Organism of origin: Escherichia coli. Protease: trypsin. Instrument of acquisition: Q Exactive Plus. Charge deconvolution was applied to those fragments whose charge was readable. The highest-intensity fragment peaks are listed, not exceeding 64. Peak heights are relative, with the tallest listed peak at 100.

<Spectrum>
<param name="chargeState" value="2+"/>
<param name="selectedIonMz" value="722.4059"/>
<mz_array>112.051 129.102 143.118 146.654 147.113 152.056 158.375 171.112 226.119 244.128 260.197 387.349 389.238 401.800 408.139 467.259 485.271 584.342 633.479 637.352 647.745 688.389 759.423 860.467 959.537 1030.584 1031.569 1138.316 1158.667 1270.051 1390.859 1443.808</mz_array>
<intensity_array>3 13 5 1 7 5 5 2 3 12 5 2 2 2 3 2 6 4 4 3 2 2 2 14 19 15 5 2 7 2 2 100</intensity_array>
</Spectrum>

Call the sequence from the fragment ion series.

With m/z 722.4059 and charge 2+, the precursor has a neutral mass of 1442.797 Da.

The y ions, taken from the C-terminus, build up from water plus a proton (19.018):
y1 147.113: +128.095 = K
y2 260.197: +113.084 = L/I
y3 389.238: +129.041 = E
y(n) 688.389: +299.151 = a mass that would fit L/I + W
y(n) 759.423: +71.034 = A
y(n) 860.467: +101.044 = T
y(n) 959.537: +99.070 = V
y(n) 1030.584: +71.047 = A
y(n) 1158.667: +128.083 = K
Gap between the last y ion and the whole peptide (MH+): 285.14 = a mass that would fit E + R, or V + W

b ions in order from the N-terminus, measured from a proton (1.007):
b2 171.112: +170.105 = a mass that would fit A + V, or G + L/I
b(n) 485.271: +314.159 = a mass that would fit K + W
b(n) 584.342: +99.071 = V

Given the precursor mass, the b ion at 171.112 and the y ion at 1158.667 break bonds that are 115.03 apart: D

Together the steps give <170.105>DKAVTA<299.151>ELK, with each open stretch written as its mass. Mass does not tell L from I, so L stands for either.

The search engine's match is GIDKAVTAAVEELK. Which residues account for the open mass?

170.105: GI, 170.106 by calculation
299.151: AVE, 299.148 by calculation
Calculated mass 1442.798 Da; observed 1442.797 Da.

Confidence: very strong
Ion assignments: [(147.113, "y1"), (260.197, "y2"), (389.238, "y3"), (688.389, "y6"), (759.423, "y7"), (860.467, "y8"), (959.537, "y9"), (1030.584, "y10"), (1158.667, "y11"), (637.352, "y12²⁺"), (171.112, "b2"), (485.271, "b5"), (584.342, "b6"), (129.102, "y1-H2O"), (467.259, "b5-H2O"), (143.118, "a2"), (1443.808, "prec"), (226.119, "int(TAA-H2O)"), (244.128, "int(TAA)")]